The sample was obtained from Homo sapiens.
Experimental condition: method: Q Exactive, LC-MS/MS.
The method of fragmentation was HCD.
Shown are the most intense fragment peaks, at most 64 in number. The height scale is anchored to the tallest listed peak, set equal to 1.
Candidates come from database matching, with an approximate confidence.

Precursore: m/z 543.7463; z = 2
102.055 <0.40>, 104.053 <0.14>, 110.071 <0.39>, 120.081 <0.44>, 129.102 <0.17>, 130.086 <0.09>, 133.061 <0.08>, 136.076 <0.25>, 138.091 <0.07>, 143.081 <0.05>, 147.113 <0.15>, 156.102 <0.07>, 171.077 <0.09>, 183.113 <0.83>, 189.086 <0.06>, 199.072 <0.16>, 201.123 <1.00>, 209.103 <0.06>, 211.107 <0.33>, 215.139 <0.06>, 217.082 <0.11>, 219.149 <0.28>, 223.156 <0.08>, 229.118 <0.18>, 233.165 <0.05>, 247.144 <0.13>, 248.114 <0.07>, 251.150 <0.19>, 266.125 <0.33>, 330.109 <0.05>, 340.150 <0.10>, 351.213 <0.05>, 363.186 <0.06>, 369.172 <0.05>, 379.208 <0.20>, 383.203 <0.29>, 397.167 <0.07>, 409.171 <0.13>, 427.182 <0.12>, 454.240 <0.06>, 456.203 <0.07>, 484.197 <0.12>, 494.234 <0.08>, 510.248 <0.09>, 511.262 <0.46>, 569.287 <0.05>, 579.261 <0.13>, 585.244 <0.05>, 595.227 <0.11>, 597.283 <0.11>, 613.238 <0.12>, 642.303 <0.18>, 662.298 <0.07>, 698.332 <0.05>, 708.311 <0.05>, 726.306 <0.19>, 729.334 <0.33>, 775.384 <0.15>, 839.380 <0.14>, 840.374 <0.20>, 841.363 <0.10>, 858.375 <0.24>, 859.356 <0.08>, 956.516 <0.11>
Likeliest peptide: EVESMGAHLN, probability 0.99
Elemental formula: C44H71N13O17S
Theoretical neutral mass: 1085.4812 Da
Precursor error: -2.9 ppm
Explained intensity: 52%
Bond coverage: 7 of 9
Protein match: Cytochrome b-c1 complex subunit 1, mitochondrial (UQCRC1, P31930)
Measured neutral mass: 1085.478 Da
Residues whose order the peaks leave open: E1-V2, H8-L9
Peaks accounted for:
102.055,a1
104.053,imm M
110.071,imm H
133.061,y1
189.086,int ES-CO
199.072,int ES-H2O
201.123,a2
209.103,int AH
211.107,b2-H2O
217.082,int ES
223.156,int HL-CO
229.118,b2
251.150,int HL
266.125,int GAH
340.150,b3-H2O
379.208,int GAHL
383.203,y3
397.167,int MGAH
427.182,b4-H2O
454.240,y4
494.234,y5-NH3
511.262,y5
642.303,y6
729.334,y7
858.375,y8